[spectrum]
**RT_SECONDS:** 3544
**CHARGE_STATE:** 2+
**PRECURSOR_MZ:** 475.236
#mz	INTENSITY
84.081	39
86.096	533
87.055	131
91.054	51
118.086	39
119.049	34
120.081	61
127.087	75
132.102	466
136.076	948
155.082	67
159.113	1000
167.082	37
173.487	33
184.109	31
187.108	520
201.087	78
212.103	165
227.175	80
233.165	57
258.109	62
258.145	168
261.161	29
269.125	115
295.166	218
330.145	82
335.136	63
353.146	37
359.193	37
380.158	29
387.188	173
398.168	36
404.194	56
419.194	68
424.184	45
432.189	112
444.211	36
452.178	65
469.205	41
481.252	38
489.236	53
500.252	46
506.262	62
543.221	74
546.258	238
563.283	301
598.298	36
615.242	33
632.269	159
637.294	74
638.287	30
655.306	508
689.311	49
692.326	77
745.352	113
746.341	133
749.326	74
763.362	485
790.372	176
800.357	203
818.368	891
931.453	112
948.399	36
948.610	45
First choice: SVAEGPNYL (almost certain, 99%)
Bond coverage: 6 of 8; Taxon: Homo sapiens
Fragment ions: 86.096 -> imm(L/I), 87.055 -> imm(N), 127.087 -> GP-CO internal, 132.102 -> y1, 136.076 -> imm(Y), 155.082 -> GP internal, 159.113 -> a2, 184.109 -> PN-CO internal, 187.108 -> b2, 201.087 -> AE internal, 212.103 -> PN internal, 258.109 -> AEG internal, 258.145 -> b3, 269.125 -> GPN internal, 295.166 -> y2, 359.193 -> a4, 387.188 -> b4, 398.168 -> EGPN internal, 432.189 -> GPNY internal, 444.211 -> b5, 489.236 -> y4-NH3, 506.262 -> y4, 546.258 -> y5-NH3, 563.283 -> y5, 637.294 -> b7-H2O, 655.306 -> b7, 692.326 -> y6, 745.352 -> y7-H2O, 746.341 -> y7-NH3, 763.362 -> y7, 790.372 -> a8, 800.357 -> b8-H2O, 818.368 -> b8

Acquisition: This sample is of Homo sapiens origin. Digestion protocol: none (no protease). Spectra were acquired on Orbitrap Fusion.